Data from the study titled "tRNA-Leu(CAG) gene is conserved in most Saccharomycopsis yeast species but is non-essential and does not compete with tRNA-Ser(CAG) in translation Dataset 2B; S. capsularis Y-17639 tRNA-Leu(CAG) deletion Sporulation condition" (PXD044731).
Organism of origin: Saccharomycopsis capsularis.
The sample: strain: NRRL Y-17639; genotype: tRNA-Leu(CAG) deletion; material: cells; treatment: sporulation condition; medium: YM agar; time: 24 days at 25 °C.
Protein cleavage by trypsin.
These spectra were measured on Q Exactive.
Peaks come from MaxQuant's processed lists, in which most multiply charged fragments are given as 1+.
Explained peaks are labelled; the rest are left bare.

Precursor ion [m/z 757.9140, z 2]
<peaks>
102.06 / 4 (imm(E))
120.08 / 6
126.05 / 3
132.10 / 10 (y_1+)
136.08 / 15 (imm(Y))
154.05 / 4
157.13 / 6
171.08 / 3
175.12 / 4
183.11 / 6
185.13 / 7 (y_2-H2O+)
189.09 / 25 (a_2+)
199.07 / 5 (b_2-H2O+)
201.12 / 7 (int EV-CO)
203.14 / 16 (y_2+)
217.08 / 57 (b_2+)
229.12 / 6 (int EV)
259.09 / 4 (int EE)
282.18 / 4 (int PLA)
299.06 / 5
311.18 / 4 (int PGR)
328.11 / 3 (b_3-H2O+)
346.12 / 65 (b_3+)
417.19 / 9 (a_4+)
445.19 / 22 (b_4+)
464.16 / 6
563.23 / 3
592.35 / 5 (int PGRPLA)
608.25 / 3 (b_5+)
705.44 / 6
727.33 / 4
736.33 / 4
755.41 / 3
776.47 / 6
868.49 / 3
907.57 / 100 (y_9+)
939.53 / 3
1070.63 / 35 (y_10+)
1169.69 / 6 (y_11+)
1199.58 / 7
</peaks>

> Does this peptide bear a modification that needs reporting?
None to report.

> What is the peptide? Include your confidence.
1. SEEVYPGRPLAIAL	very high